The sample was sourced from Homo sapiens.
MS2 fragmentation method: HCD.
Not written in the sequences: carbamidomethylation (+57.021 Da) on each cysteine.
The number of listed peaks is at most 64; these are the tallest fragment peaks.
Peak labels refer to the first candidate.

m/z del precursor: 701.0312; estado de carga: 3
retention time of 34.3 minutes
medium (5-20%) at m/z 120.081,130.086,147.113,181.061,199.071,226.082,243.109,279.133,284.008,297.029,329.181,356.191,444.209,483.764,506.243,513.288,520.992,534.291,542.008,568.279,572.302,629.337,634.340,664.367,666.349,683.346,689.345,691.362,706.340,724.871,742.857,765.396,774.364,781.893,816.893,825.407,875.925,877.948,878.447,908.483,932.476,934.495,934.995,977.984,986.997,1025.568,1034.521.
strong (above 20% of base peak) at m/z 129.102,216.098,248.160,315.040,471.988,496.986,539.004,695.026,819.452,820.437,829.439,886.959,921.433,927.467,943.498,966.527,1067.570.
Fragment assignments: 147.11 is y1, 248.16 is y2, 506.24 is y4, 634.34 is y5, 819.45 is y7, 966.53 is y8, 483.76 is y8^2+, 1067.57 is y9, 534.29 is y9^2+, 664.37 is y11^2+, 765.40 is y13^2+, 829.44 is y14^2+, 886.96 is y15^2+, 943.50 is y16^2+, 629.34 is y16^3+, 216.10 is b2, 329.18 is b3, 444.21 is b4, 572.30 is b5, 774.36 is b7, 921.43 is b8, 1034.52 is b9, 568.28 is b10^2+, 927.47 is b16^2+, 977.98 is b17^2+, 129.10 is y1-18, 130.09 is y1-17, 820.44 is y14-18^2+, 877.95 is y15-18^2+, 878.45 is y15-17^2+, 934.50 is y16-18^2+, 935.00 is y16-17^2+, 199.07 is b2-17, 695.03 is parent-18^3+, 120.08 is immonium F
Interpretation: SQIDKSDFITFGKKEETK [99%]
Modified residues: none
Molecular formula: C93H149N23O32
Intensity explained: 63%
Order not fixed by the main ion series: S1-Q2, S6-D7, G12-K13